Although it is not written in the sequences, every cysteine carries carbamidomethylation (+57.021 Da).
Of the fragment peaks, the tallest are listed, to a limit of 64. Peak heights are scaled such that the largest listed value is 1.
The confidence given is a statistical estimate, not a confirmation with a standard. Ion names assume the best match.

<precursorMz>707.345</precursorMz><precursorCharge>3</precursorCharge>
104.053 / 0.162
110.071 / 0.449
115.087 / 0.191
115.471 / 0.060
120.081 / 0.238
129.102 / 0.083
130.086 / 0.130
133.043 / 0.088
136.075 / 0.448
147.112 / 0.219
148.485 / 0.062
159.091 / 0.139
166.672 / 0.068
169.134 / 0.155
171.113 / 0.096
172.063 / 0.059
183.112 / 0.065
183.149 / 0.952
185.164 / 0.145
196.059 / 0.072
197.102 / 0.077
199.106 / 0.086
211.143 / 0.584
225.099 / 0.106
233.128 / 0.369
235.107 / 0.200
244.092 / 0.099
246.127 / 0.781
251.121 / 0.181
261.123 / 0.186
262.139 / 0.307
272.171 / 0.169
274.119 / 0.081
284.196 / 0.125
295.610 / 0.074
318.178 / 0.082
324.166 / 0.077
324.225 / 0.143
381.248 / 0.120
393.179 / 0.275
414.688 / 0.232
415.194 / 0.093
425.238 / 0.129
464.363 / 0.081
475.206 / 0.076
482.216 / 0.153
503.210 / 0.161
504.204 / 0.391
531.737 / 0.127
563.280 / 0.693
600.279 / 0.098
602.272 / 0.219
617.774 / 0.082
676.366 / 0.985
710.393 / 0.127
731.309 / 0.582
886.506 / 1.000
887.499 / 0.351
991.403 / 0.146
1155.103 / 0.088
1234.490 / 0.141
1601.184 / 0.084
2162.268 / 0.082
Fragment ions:
104.053  imm M
110.071  imm H
120.081  imm F
129.102  y1-H2O
130.086  y1-NH3
136.075  imm Y
147.112  y1
171.113  internal-LG
183.149  internal-PI-CO
197.102  internal-SH-CO
211.143  internal-PI
225.099  internal-SH
233.128  internal-PY-CO
235.107  internal-FS
244.092  internal-AGD
251.121  a2
261.123  internal-PY
262.139  y2
284.196  internal-ILG
324.166  internal-SHV
324.225  internal-PIL
381.248  internal-PILG
393.179  y3
414.688  b7^2+
503.210  b4
504.204  internal-PYAGD
531.737  b9^2+
563.280  y5
602.272  b5
676.366  y6
731.309  b6
886.506  y8
Proposed peptides:
  MFSHVEPYAGDPILGLMDK: almost certain, 99%
Mods: none | Theoretical neutral mass: 2119.0118 Da | Matched intensity: 71% | Precursor neutral mass: 2119.013 Da | Order taken from the database: M1-H4, Y8-A9, G10-D11, P12-I13, G15-L16

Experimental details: Cleavage enzyme: trypsin. Measured on Q Exactive. These are deconvoluted peaks, so an ion of higher charge, the precursor included, can appear at its 1+ m/z.